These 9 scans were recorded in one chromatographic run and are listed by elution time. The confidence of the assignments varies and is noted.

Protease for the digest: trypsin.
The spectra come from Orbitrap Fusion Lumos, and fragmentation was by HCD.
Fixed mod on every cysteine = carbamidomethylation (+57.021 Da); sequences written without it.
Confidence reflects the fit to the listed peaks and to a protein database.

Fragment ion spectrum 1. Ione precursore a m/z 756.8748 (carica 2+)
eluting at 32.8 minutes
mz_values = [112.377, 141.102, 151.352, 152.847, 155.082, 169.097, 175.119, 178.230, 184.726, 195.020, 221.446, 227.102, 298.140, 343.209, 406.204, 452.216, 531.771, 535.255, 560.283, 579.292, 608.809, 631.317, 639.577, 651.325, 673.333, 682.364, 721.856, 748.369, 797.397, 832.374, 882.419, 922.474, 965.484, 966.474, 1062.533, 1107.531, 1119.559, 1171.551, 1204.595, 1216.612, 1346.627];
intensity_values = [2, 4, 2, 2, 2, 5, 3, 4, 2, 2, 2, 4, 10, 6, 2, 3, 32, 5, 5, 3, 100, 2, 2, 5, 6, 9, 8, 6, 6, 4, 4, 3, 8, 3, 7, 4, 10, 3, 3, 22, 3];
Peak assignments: 155.082 (b2); 175.119 (y1); 406.204 (b5); 631.317 (b7); 651.325 (y11(2+)); 748.369 (parent-17(2+)); 882.419 (y7); 1107.531 (y9); 1204.595 (y10)
First choice: PGGPPPQPVDMQHR
Assignment confidence: highly likely
Modifications: none
Elemental formula: C65H101N21O19S
Precursor mass error: +3.1 ppm
Explained intensity: 10%

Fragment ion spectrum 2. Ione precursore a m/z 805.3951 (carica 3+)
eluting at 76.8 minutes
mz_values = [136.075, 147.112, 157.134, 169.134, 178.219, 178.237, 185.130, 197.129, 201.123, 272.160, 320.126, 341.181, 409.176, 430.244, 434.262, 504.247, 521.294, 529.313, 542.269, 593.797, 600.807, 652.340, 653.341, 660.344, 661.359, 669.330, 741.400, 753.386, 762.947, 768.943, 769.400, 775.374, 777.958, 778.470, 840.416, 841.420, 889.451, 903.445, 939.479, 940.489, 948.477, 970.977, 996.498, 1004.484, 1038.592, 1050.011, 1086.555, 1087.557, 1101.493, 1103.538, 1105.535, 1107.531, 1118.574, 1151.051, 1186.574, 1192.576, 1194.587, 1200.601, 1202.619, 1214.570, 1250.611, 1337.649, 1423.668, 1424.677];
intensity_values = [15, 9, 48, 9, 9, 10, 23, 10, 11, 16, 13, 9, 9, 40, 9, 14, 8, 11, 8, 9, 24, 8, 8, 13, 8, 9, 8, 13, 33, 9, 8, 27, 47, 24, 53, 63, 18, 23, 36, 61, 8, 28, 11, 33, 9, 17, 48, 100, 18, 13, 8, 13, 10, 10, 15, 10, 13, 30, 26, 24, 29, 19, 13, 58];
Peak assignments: none
First choice: none found

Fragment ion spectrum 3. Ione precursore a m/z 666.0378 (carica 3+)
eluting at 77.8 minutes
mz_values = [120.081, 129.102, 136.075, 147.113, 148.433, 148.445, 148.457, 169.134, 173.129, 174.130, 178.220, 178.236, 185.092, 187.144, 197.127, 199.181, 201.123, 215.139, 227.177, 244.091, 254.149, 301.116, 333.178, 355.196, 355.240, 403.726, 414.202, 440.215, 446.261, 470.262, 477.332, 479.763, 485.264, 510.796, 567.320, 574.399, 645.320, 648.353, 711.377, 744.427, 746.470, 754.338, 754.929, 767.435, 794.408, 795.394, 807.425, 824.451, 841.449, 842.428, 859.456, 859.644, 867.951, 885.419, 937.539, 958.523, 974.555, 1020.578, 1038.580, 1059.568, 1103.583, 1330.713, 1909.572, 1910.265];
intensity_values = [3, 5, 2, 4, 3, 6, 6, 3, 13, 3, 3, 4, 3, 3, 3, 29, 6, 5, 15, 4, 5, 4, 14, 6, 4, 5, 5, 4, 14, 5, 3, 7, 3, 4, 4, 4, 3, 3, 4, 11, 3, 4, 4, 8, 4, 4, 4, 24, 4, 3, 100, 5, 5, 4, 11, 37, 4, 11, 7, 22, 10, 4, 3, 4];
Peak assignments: 129.102 (y1-18); 147.113 (y1); 169.134 (internal PV-28); 173.129 (internal VT-28); 187.144 (internal LT-28); 197.127 (internal PV); 199.181 (a2); 201.123 (internal VT); 215.139 (internal LT); 227.177 (b2); 244.091 (internal QD); 301.116 (internal N(+0.98)GQ); 333.178 (y3); 355.196 (internal PVTG); 355.240 (b3); 414.202 (internal N(+0.98)GQI); 440.215 (internal QDPV); 446.261 (y4); 470.262 (b4); 479.763 (y9(2+)); 567.320 (b5); 744.427 (y7); 754.929 (y15-18(2+)); 767.435 (b7); 807.425 (b8-17); 824.451 (b8); 841.449 (y8-18); 842.428 (y8-17); 859.456 (y8); 937.539 (b9); 958.523 (y9); 1020.578 (b10-18); 1038.580 (b10); 1059.568 (y10); 1330.713 (y13)
First choice: LIQDPVTGLTVN(+0.98)GQIIGEK
Assignment confidence: almost certain
Modifications: deamidation on N12
Elemental formula: C88H150N22O30
Precursor mass error: +1.4 ppm
Explained intensity: 78%

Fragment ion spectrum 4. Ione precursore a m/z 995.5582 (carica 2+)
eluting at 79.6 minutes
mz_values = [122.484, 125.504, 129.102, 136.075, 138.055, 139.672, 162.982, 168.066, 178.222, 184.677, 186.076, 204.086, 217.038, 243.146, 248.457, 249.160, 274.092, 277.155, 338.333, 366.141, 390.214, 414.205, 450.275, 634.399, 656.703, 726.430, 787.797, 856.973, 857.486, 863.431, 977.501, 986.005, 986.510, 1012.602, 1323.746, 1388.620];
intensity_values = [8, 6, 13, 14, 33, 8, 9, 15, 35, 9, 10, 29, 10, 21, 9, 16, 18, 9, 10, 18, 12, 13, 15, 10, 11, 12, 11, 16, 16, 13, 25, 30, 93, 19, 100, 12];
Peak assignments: 129.102 (y1-18); 136.075 (imm(Y)); 249.160 (a2); 277.155 (b2); 390.214 (internal FNK); 450.275 (y4); 634.399 (y6); 726.430 (y14(2+)); 856.973 (y16(2+)); 977.501 (b8); 1012.602 (y10); 1323.746 (y13)
First choice: YIFNKPVDGHALAIFGVK with an M+1 precursor
Assignment confidence: highly likely
Modifications: none
Elemental formula: C96H145N23O23
Explained intensity: 37%

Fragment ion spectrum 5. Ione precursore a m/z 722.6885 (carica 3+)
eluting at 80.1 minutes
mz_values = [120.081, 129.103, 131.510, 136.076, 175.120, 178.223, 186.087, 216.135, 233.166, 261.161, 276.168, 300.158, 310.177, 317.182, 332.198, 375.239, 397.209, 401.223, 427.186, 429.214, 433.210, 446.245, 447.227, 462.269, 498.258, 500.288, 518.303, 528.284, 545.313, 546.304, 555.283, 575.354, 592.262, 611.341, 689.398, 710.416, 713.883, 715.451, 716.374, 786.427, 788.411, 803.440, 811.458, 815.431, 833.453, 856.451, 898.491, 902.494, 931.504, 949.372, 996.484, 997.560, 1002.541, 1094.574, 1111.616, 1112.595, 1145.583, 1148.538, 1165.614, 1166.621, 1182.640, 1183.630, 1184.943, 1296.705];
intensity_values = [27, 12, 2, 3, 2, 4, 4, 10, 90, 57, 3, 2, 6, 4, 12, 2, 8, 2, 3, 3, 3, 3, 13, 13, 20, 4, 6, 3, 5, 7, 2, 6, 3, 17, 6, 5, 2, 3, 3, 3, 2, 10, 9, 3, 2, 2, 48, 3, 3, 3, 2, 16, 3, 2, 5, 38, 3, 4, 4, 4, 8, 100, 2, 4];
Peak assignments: 120.081 (imm(F)); 175.120 (y1); 276.168 (y2); 375.239 (y3); 462.269 (y4); 575.354 (y5); 689.398 (y6); 803.440 (y7); 931.504 (y8); 996.484 (b18(2+)); 1148.538 (b10)
First choice: GTGIFHFWSDSQNNLSVTR
Assignment confidence: highly likely
Modifications: none
Elemental formula: C96H140N28O30
Precursor mass error: +6.8 ppm
Explained intensity: 12%
Termini: one end was not made by the enzyme

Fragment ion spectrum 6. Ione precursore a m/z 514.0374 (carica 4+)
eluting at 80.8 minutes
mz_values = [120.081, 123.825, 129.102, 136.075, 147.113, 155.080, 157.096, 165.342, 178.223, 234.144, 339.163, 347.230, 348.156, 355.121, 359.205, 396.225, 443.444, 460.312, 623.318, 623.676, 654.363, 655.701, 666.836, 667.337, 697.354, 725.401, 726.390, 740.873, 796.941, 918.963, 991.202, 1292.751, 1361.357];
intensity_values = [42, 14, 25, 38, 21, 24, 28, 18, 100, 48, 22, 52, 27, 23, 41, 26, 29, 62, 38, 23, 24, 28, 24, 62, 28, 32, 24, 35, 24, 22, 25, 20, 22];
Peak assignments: 120.081 (imm(F)); 129.102 (y1-18); 136.075 (imm(Y)); 147.113 (y1); 157.096 (a2); 234.144 (y2); 347.230 (y3); 348.156 (b3); 460.312 (y4); 655.701 (y16(3+)); 666.836 (b11(2+)); 667.337 (b11(2+) M+1)
First choice: SPYIDKITHYNFLILSK with an M+1 precursor
Assignment confidence: highly likely
Modifications: none
Elemental formula: C98H150N22O26
Explained intensity: 43%

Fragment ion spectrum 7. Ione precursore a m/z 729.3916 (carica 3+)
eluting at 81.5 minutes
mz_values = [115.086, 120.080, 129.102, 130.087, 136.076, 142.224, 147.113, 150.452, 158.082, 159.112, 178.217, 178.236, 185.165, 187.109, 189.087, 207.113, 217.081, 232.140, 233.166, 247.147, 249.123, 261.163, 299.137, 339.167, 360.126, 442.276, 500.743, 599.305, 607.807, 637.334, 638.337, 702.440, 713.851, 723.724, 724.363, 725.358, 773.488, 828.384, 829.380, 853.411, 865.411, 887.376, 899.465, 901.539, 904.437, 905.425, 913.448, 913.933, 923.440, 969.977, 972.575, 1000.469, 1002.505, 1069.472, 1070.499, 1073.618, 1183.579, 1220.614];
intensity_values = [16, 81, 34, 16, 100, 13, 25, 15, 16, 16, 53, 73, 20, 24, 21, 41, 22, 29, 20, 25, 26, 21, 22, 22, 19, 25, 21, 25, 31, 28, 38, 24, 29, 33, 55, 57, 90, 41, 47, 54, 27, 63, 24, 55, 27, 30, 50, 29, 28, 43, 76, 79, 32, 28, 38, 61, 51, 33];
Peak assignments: 129.102 (y1-18); 130.087 (y1-17); 147.113 (y1); 500.743 (b9(2+)); 607.807 (b11(2+)); 702.440 (y6); 723.724 (parent-17(3+)); 773.488 (y7); 887.376 (b8); 901.539 (y8); 972.575 (y9); 1000.469 (b9); 1073.618 (y10)
First choice: N(+0.98)AQGEEKEILTAQALELSLK
Assignment confidence: more likely than not
Other possibilities: NAQ(+0.98)GEEKEILTAQALELSLK (less likely)
The doubt is over which residue is modified.

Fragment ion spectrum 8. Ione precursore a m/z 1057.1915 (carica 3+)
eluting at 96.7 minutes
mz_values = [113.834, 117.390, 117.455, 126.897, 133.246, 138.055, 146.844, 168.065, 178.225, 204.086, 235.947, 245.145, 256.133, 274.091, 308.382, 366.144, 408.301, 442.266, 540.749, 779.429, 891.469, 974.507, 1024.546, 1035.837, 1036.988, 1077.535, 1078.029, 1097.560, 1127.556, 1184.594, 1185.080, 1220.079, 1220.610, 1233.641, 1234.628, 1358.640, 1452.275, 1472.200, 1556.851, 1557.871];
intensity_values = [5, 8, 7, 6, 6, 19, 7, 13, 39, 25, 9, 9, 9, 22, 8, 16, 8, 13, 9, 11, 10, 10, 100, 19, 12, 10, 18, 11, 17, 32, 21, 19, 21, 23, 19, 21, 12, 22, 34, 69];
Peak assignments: 891.469 (y16(2+)); 1078.029 (y19(2+)); 1097.560 (y9); 1127.556 (y20(2+)); 1184.594 (y10); 1185.080 (y21(2+)); 1220.610 (y22(2+)); 1358.640 (y24(2+)); 1472.200 (y27(2+))
First choice: LLGGLM(+15.99)EADVN(+0.98)EEGVQEALSFAVSEFNKR
Assignment confidence: more likely than not

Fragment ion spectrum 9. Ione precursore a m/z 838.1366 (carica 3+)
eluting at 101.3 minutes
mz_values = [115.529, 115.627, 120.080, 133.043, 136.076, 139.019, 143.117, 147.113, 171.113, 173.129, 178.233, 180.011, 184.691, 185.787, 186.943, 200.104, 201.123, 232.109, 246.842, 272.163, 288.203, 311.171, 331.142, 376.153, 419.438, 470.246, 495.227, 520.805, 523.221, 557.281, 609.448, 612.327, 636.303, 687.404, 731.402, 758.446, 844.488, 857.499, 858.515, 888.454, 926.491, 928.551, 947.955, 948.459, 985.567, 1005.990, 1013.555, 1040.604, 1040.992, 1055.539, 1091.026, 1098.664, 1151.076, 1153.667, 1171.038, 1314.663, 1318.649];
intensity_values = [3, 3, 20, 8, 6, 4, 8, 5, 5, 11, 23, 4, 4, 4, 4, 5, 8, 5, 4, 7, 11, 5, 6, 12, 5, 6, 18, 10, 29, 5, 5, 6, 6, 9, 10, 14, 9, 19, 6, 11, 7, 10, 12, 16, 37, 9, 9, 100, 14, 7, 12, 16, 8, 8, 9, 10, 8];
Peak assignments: 147.113 (y1); 173.129 (a2); 201.123 (b2); 272.163 (b3); 470.246 (internal PMAAV); 612.327 (b7-18); 687.404 (y6); 758.446 (y7); 857.499 (y8); 926.491 (b11-18); 928.551 (y9); 985.567 (y10); 1098.664 (y11); 1314.663 (b15)
First choice: TVALSSAGGLSPMAAVLGAVAAQEVLK with an M+1 precursor
Assignment confidence: highly likely
Modifications: none
Elemental formula: C110H191N29O35S
Explained intensity: 26%